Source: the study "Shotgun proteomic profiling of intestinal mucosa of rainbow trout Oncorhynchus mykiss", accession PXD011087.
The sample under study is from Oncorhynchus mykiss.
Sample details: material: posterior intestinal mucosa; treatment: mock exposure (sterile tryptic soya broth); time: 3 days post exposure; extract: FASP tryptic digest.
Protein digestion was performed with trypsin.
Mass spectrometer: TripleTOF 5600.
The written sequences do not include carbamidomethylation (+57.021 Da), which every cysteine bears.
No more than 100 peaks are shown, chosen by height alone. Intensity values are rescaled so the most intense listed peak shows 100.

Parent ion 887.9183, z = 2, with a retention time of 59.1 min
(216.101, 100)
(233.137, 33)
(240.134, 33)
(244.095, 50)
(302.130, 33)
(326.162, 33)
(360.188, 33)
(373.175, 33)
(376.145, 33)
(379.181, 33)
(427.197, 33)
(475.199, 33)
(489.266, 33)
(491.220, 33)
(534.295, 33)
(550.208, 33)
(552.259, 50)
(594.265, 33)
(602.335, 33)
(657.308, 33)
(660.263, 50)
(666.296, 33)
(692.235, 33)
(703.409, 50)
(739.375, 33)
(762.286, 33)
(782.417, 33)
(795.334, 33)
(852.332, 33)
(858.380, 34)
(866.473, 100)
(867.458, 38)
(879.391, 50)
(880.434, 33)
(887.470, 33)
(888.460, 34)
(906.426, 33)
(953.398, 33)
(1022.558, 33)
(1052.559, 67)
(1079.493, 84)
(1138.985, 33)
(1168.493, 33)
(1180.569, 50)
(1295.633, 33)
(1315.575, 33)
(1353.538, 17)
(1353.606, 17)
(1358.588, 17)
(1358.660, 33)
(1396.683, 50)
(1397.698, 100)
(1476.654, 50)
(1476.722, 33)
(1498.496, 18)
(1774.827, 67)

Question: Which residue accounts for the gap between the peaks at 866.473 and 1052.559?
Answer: The residue matching the gap of 186.086 is tryptophan (W), residue mass 186.079.

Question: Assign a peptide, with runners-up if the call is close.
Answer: SQYTDQWYTLNEVK
P(correct): 99%

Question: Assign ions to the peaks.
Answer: b(2) = 216.101, y(7) = 866.473, y(8) = 1052.559, y(6) = 703.409, y(11) = 1396.683, y(4) = 489.266, y(10) = 1295.633

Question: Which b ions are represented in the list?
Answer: b2.

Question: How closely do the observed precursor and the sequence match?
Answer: The error is +0.6 ppm relative to the theoretical m/z of 887.9178.

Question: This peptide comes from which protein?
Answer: Extended synaptotagmin-1-like (esyt1b, A0A8C7TI00), residues 1538 to 1551 (shared; other genes: 1).

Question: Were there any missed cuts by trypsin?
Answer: There are none.